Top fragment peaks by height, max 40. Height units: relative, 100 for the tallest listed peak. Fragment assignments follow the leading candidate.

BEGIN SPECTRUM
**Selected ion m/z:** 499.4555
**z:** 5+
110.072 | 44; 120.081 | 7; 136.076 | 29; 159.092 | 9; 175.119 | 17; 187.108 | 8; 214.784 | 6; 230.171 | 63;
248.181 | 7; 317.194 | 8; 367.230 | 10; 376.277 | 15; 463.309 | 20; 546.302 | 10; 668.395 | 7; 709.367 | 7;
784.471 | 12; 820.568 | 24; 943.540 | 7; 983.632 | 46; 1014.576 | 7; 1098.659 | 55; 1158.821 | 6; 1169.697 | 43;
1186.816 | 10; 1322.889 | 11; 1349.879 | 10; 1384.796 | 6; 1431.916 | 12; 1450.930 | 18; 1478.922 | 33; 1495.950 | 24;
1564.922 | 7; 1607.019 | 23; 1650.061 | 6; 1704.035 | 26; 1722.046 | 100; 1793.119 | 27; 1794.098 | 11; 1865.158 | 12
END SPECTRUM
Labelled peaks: 175.119 (y(1)), 546.302 (y(5)), 367.230 (b(1)), 709.367 (b(4)-H2O), 110.072 (H immonium), 120.081 (F immonium), 230.171 (tag ion)
Top candidate: (tmt)-HC(cam)VTFVLHEEDHTLGNSLR, 60%; or something else, 40%
Neutral mass: 2492.241 Da

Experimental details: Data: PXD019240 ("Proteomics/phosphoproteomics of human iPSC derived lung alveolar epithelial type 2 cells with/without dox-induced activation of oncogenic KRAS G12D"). The sample was prepared from Homo sapiens. Sample details: strain: iPSC line with NKX2-1 GFP and SFTPC tdTomato reporters; material: iPSC-derived alveolar epithelial type 2 cells; genotype: doxycycline-inducible KRAS G12D in AAVS1; extract: whole proteome; tmt mix: doxycycline vs vehicle. The protein sample was treated with trypsin for digestion. Instrument for these spectra: Q Exactive HF-X. The peak lists were processed by MaxQuant, which moves fragments of known charge to their 1+ m/z.